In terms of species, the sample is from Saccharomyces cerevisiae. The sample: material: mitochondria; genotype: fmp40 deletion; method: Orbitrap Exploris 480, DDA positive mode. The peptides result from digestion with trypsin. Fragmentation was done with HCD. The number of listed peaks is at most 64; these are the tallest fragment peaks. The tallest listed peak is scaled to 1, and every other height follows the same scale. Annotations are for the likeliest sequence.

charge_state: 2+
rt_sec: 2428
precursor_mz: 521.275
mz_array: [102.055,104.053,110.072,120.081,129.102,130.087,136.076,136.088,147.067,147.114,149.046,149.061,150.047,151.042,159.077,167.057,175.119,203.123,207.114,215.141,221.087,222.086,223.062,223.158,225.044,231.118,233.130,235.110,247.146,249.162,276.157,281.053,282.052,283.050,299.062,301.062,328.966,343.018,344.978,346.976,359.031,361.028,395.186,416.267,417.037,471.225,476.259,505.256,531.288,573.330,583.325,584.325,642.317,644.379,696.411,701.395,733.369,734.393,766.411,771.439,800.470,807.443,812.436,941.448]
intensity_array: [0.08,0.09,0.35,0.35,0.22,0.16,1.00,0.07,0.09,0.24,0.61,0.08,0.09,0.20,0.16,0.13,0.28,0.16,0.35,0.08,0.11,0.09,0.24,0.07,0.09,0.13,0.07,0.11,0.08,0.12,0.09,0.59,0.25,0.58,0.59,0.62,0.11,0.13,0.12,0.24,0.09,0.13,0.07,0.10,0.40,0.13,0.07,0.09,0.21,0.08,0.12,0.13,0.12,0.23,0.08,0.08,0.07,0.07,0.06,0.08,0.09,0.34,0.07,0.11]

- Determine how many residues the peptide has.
  Its length is 8 residues.

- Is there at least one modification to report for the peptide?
  No.

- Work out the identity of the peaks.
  {"imm(Y)": 136.076, "a2": 207.114, "y6": 807.443, "y1": 175.119, "y5": 644.379, "y4": 531.288, "b2": 235.110, "y3": 416.267}

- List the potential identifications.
  AYYLDQIR
Match probability: 0.99